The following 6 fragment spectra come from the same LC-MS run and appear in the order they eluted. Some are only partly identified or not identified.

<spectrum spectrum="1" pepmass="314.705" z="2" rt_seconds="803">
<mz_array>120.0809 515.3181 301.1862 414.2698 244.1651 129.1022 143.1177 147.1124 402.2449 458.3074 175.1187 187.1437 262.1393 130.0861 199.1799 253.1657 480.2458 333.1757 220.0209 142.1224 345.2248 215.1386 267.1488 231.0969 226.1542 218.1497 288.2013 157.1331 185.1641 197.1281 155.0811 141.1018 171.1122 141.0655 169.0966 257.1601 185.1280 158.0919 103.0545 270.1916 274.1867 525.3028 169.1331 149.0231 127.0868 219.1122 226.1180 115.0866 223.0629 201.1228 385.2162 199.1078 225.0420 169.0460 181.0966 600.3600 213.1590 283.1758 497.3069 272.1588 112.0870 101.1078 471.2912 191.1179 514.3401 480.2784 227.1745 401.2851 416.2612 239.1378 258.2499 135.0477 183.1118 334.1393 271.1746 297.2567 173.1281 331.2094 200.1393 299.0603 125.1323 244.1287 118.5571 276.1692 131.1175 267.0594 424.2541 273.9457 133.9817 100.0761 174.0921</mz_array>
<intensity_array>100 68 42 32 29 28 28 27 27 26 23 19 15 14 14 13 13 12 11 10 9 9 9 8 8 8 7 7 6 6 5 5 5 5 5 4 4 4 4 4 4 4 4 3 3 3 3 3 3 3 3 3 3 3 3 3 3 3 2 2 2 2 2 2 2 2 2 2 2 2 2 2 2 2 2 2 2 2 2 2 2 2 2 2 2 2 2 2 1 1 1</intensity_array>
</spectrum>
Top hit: no reliable match

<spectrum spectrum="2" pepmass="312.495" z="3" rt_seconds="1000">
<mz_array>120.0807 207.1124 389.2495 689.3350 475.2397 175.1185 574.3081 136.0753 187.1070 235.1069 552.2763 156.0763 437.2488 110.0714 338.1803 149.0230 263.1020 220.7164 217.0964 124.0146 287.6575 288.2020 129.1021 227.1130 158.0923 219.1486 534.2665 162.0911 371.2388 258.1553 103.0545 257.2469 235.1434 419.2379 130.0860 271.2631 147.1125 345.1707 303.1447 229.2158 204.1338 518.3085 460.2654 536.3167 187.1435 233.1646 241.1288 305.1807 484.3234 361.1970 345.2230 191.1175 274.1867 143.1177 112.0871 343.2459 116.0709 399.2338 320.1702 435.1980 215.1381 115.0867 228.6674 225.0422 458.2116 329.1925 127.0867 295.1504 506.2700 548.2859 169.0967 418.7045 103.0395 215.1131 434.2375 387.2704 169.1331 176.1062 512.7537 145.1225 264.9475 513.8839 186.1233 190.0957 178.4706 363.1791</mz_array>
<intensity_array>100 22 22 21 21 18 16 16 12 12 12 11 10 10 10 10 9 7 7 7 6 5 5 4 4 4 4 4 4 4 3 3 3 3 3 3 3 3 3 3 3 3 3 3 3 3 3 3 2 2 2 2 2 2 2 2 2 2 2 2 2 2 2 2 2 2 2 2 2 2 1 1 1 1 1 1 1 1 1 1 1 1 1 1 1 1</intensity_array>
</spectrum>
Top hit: unidentified

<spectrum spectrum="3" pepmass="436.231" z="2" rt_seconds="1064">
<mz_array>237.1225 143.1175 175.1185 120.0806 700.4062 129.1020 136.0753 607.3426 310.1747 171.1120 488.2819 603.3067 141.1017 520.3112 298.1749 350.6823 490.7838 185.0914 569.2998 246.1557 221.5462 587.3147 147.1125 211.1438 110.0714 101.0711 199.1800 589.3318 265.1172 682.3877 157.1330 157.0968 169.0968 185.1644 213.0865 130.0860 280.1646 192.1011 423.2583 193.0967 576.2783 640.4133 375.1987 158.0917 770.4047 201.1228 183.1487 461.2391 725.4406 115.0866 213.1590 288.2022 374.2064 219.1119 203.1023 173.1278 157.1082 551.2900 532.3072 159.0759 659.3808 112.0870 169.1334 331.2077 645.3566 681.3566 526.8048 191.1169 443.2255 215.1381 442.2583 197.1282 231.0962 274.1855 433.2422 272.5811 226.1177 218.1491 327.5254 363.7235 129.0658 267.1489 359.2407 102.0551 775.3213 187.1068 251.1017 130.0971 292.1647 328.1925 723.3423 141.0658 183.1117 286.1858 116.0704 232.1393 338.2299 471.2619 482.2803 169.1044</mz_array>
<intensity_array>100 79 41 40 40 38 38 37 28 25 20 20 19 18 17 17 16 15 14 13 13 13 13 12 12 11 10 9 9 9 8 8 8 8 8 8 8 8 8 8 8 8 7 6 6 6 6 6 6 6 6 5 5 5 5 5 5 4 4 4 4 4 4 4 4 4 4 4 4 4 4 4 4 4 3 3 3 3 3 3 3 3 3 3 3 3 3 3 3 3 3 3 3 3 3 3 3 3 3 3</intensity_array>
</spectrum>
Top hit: TYSPLYK
ID confidence: 95%
Marked peaks:
* 147.1125 = y1
* 310.1747 = y2
* 423.2583 = y3
* 520.3112 = y4
* 607.3426 = y5
* 770.4047 = y6
* 265.1172 = b2
* 129.1020 = y1-18
* 130.0860 = y1-17
* 292.1647 = y2-18
* 589.3318 = y5-18
* 237.1225 = a2
* 280.1646 = internal-SPL-18
* 298.1749 = internal-SPL
* 374.2064 = internal-PLY
* 461.2391 = internal-YSPL
* 136.0753 = Y immonium

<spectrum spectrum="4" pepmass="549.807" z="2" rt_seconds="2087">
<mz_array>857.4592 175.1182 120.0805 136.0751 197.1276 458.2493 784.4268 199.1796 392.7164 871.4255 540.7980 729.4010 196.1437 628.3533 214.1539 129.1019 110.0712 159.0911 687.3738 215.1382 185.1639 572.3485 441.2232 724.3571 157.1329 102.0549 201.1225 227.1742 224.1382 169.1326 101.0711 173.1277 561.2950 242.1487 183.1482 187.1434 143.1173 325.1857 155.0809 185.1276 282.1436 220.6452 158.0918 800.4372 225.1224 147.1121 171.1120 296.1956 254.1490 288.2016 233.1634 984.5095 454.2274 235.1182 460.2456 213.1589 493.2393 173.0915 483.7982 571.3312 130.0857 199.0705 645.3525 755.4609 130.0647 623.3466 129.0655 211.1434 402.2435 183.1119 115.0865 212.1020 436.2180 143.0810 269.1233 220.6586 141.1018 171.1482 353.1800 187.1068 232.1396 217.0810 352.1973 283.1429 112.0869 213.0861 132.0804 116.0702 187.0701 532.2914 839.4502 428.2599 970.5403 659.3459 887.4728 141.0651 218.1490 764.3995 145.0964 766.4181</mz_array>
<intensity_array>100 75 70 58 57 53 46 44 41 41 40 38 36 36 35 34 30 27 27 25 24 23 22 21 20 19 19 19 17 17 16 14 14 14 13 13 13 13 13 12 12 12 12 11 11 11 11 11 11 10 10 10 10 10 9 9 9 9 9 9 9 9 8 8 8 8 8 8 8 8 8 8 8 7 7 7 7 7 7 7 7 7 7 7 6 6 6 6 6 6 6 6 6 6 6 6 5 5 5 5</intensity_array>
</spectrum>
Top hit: QLGATGLPWR
ID confidence: 99%
Marked peaks:
* 175.1182 = y1
* 458.2493 = y3
* 571.3312 = y4
* 628.3533 = y5
* 729.4010 = y6
* 800.4372 = y7
* 857.4592 = y8
* 970.5403 = y9
* 242.1487 = b2
* 158.0918 = y1-17
* 441.2232 = y3-17
* 839.4502 = y8-18
* 224.1382 = b2-18
* 225.1224 = b2-17
* 282.1436 = b3-17
* 352.1973 = b4-18
* 353.1800 = b4-17
* 454.2274 = b5-17
* 623.3466 = b7-18
* 101.0711 = a1
* 214.1539 = a2
* 540.7980 = precursor-18(2+)
* 112.0869 = R-17 immonium
* 159.0911 = W immonium

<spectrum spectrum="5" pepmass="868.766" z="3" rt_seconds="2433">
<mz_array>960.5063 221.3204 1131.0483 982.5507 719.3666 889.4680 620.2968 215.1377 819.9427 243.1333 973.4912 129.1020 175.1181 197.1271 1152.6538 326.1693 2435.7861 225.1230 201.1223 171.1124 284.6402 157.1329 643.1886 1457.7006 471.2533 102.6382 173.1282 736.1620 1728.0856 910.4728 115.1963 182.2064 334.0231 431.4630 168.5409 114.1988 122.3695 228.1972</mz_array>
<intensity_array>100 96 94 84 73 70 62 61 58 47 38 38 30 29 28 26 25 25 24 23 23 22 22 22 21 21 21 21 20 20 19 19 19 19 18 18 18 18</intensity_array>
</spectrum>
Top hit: ELTPSMTADIDKENVAGIVTETGGR
ID confidence: 90%
Marked peaks:
* 175.1181 = y1
* 620.2968 = y6
* 719.3666 = y7
* 889.4680 = y9
* 960.5063 = y10
* 973.4912 = y19(2+)
* 1131.0483 = y22(2+)
* 243.1333 = b2
* 225.1230 = b2-18
* 326.1693 = b3-18
* 215.1377 = a2
* 171.1124 = internal-VA
* 173.1282 = internal-VT-28
* 201.1223 = internal-VT
* 471.2533 = internal-KENV

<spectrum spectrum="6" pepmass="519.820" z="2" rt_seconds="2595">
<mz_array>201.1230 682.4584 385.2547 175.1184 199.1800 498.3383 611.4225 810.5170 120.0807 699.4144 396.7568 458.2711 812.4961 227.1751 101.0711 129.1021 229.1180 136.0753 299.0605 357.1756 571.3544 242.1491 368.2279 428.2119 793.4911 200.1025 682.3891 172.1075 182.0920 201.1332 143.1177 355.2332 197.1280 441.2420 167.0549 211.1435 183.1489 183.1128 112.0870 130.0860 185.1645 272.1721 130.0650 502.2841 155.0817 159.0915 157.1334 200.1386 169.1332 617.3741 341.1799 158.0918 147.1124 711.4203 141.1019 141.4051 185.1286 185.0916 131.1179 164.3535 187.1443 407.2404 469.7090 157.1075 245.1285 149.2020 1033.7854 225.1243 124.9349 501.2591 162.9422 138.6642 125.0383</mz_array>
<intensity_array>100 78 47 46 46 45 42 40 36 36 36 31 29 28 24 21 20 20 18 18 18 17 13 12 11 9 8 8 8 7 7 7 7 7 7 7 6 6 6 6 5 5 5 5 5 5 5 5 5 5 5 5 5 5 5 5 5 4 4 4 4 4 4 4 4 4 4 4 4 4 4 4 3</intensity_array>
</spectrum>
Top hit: DIQAILPLR
ID confidence: 95%
Marked peaks:
* 175.1184 = y1
* 385.2547 = y3
* 498.3383 = y4
* 611.4225 = y5
* 682.4584 = y6
* 810.5170 = y7
* 229.1180 = b2
* 357.1756 = b3
* 428.2119 = b4
* 157.1075 = y1-18
* 158.0918 = y1-17
* 368.2279 = y3-17
* 793.4911 = y7-17
* 201.1230 = a2
* 157.1334 = internal-AI-28
* 172.1075 = internal-QA-28
* 183.1489 = internal-LP-28
* 185.1286 = internal-AI
* 199.1800 = internal-IL-28
* 200.1025 = internal-QA
* 211.1435 = internal-LP
* 227.1751 = internal-IL
* 242.1491 = internal-IQ
* 101.0711 = Q immonium
* 112.0870 = R-17 immonium

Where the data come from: The digestion used trypsin.